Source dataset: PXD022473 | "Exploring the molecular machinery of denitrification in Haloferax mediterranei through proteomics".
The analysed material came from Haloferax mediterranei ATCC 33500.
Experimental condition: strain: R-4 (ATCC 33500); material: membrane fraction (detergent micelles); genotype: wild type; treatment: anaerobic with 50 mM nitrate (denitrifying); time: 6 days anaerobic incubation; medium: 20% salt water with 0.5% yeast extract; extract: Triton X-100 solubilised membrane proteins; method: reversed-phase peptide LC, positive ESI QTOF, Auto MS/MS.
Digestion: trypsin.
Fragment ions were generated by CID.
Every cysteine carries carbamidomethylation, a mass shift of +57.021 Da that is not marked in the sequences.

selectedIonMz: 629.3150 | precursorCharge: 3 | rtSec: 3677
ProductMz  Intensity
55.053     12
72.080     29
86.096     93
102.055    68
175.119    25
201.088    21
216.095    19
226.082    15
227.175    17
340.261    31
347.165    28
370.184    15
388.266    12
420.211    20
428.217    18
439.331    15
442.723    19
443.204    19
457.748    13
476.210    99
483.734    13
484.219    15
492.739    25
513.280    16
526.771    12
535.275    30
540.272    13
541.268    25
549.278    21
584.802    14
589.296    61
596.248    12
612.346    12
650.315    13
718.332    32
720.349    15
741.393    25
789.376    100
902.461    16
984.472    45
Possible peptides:
* VREQVENELAELEGDR, probability 99%
Mods: none
Calculated monoisotopic mass: 1884.9177 Da
Precursor mass error: +2.9 ppm
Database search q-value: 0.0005
Protein: A-type ATP synthase subunit E (atpE, I3R1C8)
Protein positions: 85-100
Taxon: Haloferax mediterranei
Measured neutral mass: 1884.923 Da
Order not fixed by the main ion series: V1-Q4, G14-D15
Ions assigned: 72.080 -> V immonium; 86.096 -> L/I immonium; 102.055 -> E immonium; 175.119 -> y(1); 201.088 -> internal AE; 347.165 -> y(3); 428.217 -> b(7) 2+; 442.723 -> y(8)-H2O 2+; 476.210 -> y(4); 483.734 -> b(8)-H2O 2+; 484.219 -> b(8)-NH3 2+; 492.739 -> b(8) 2+; 513.280 -> b(4); 540.272 -> b(9)-H2O 2+; 549.278 -> b(9) 2+; 584.802 -> b(10) 2+; 589.296 -> y(5); 612.346 -> b(5); 718.332 -> y(6); 741.393 -> b(6); 789.376 -> y(7); 902.461 -> y(8); 984.472 -> b(8)